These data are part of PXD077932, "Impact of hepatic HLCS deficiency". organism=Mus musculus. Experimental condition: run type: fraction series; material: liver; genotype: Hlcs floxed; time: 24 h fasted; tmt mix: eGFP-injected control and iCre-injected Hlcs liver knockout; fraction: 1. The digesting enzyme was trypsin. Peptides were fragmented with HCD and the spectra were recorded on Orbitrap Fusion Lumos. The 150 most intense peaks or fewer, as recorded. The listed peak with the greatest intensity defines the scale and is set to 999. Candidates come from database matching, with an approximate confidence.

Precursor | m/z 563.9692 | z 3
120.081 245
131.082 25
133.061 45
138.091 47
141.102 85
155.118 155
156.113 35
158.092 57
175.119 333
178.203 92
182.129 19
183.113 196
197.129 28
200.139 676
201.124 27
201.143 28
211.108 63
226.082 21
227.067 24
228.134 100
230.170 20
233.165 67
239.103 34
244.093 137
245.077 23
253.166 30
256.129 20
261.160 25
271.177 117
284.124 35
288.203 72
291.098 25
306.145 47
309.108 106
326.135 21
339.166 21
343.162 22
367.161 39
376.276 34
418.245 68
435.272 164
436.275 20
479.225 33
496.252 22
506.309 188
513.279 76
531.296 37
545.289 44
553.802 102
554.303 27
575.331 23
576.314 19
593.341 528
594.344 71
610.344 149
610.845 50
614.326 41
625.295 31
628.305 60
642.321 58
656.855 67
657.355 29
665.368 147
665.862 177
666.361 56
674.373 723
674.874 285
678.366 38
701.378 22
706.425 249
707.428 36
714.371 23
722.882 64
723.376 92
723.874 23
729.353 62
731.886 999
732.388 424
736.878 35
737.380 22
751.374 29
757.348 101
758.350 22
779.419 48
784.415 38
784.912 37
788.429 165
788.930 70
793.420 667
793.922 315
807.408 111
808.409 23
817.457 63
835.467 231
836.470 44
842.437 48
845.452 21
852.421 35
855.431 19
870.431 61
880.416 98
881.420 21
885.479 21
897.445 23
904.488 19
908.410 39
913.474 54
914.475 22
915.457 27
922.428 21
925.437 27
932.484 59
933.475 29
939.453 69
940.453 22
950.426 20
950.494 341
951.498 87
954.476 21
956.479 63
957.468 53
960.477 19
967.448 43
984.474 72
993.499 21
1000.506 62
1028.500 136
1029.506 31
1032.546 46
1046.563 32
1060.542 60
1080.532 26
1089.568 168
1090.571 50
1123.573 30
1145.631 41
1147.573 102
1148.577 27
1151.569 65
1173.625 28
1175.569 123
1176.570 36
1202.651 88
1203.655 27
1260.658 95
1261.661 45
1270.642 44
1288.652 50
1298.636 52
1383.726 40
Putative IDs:
1. NLDQLRDELSAFIR (firm)
PTMs: none
Precursor error: +0.7 ppm
Bonds covered: 13 of 13
Organism: Mus musculus
Precursor neutral mass: 1688.886 Da
Fragment matches:
Imm-F	120.08
y_1-NH3	158.09
y_1	175.12
int(LS-H2O)	183.11
a_2	200.14
int(LS)	201.12
a_2 M+1	201.14
b_2-NH3	211.11
int(DE-H2O)	227.07
b_2	228.13
int(FI-CO)	233.17
int(DQ)	244.09
int(DE)	245.08
int(FI)	261.16
y_2-NH3	271.18
y_2	288.20
int(SAF)	306.15
b_3-NH3	326.14
b_3	343.16
y_3	435.27
y_3 M+1	436.28
y_4	506.31
int(DQLR)	513.28
y_9-NH3^2+	545.29
y_9^2+	553.80
y_9^2+ M+1	554.30
y_5-H2O	575.33
y_5-NH3	576.31
y_5	593.34
y_5 M+1	594.34
y_10^2+	610.34
y_10^2+ M+1	610.85
y_11-H2O^2+	665.37
y_11-NH3^2+	665.86
y_11-NH3^2+ M+1	666.36
y_11^2+	674.37
y_11^2+ M+1	674.87
y_6	706.43
y_6 M+1	707.43
y_12-H2O^2+	722.88
b_6-NH3	723.38
y_12^2+	731.89
y_12^2+ M+1	732.39
y_13-H2O^2+	779.42
y_13^2+	788.43
y_13^2+ M+1	788.93
y_7-H2O	817.46
y_7	835.47
y_7 M+1	836.47
p^2+	845.45
b_7	855.43
y_8-H2O	932.48
y_8-NH3	933.48
y_8	950.49
y_8 M+1	951.50
a_8	956.48
b_8-NH3	967.45
b_8	984.47
b_9-NH3	1080.53
y_9-NH3	1089.57
y_9-NH3 M+1	1090.57
y_10-NH3	1202.65
y_10-NH3 M+1	1203.66